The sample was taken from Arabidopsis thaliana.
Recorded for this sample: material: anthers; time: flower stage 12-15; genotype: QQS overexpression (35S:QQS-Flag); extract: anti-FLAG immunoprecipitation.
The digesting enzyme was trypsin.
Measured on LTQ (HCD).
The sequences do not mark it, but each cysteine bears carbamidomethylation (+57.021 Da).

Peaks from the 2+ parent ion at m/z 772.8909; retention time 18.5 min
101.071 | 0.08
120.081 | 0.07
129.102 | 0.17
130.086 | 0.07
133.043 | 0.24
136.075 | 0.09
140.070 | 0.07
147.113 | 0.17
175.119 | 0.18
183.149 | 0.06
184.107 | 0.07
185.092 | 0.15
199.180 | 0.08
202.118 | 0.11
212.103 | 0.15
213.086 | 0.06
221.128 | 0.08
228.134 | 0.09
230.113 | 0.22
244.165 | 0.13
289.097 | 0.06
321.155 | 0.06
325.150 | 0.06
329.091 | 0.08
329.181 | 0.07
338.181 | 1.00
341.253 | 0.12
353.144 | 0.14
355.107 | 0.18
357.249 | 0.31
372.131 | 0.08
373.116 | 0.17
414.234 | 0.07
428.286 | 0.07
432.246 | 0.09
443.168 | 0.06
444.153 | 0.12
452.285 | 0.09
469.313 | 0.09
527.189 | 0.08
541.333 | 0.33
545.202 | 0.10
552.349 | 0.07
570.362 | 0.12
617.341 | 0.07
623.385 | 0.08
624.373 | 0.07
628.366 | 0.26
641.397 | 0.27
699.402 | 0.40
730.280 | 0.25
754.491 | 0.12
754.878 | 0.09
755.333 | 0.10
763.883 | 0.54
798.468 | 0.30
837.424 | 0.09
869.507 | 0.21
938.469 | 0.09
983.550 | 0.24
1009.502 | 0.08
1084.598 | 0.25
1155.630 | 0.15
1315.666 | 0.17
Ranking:
- QTCATNAVASPSPLK - 0.99
Modified residues: only the fixed ones
Molecular formula: C64H109N19O23S
Calculated monoisotopic mass: 1543.7664 Da
Precursor error: +0.5 ppm
Share of listed intensity explained: 55%
Backbone bonds with an ion: 11 of 14
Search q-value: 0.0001
Precursor neutral mass: 1543.767 Da
Peaks accounted for: prec-H2O++ (763.883) | y7 (699.402) | y5 (541.333) | y3 (357.249) | y8 (798.468) | y6 (628.366) | y11 (1084.598) | b7-NH3 (730.280) | immonium C(cam) (133.043) | y10 (983.550) | b2 (230.113) | y9 (869.507) | y1 (147.113) | b3-NH3 (373.116) | y13 (1315.666) | y1-H2O (129.102) | int SP (185.092) | b2-H2O (212.103) | y12 (1155.630) | b4-NH3 (444.153) | a2 (202.118) | b5-NH3 (545.202) | b3-H2O (372.131) | a1 (101.071) | int AVAS (329.181) | y1-NH3 (130.086) | b2-NH3 (213.086) | b4-H2O (443.168)